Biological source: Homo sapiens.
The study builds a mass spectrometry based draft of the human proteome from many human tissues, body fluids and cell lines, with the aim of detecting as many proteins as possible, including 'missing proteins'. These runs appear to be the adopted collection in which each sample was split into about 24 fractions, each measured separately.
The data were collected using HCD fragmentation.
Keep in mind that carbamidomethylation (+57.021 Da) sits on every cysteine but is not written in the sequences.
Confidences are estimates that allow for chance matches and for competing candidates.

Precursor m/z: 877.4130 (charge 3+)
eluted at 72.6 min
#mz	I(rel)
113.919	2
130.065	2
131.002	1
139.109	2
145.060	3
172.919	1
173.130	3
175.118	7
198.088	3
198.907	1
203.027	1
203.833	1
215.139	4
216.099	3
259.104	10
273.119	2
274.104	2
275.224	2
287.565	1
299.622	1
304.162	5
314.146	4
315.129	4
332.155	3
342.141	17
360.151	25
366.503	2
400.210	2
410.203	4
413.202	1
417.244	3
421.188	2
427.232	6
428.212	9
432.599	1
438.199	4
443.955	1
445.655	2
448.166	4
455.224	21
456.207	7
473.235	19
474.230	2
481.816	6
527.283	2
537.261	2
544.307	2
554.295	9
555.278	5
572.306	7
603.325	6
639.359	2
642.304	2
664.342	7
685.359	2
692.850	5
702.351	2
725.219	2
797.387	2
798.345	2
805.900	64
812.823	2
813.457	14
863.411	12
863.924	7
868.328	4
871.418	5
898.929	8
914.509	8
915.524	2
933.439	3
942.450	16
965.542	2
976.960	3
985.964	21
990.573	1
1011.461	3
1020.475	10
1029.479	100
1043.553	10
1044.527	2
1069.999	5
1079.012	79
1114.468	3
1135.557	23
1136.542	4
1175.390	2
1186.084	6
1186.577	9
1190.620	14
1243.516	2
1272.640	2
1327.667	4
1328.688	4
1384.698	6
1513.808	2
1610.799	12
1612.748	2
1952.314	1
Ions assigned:
175.118 → y1+
304.162 → y2+
417.244 → y3+
603.325 → y4+
813.457 → y6+
914.509 → y7+
1043.553 → y8+
1190.620 → y9+
1327.667 → y10+
664.342 → y10++
1384.698 → y11+
692.850 → y11++
1610.799 → y13+
805.900 → y13++
863.411 → y14++
898.929 → y15++
942.450 → y16++
985.964 → y17++
1029.479 → y18++
1079.012 → y19++
1135.557 → y20++
1186.084 → y21++
145.060 → b2+
259.104 → b3+
360.151 → b4+
473.235 → b5+
572.306 → b6+
797.387 → y13-NH3++
933.439 → y16-H2O++
976.960 → y17-H2O++
1020.475 → y18-H2O++
1069.999 → y19-H2O++
342.141 → b4-H2O+
455.224 → b5-H2O+
456.207 → b5-NH3+
554.295 → b6-H2O+
555.278 → b6-NH3+
642.304 → b7-NH3+
332.155 → a4+
544.307 → a6+
871.418 → precursor-NH3+++
198.088 → int NT-H2O
215.139 → int TL
216.099 → int NT
273.119 → int GNT
274.104 → int SAD
1186.577 → y21++ isotope
Putative IDs:
* SGNTLVSSSADPEGHFETPIWIER as its M+1 isotope - 0.90
Mods: none | Share of listed intensity explained: 83% | Bond coverage: 20 of 23 | Organism: Homo sapiens | Neutral mass: 2629.217 Da (M+1 peak) | Order not fixed by the main ion series: S1-G2, P12-E13, P19-I20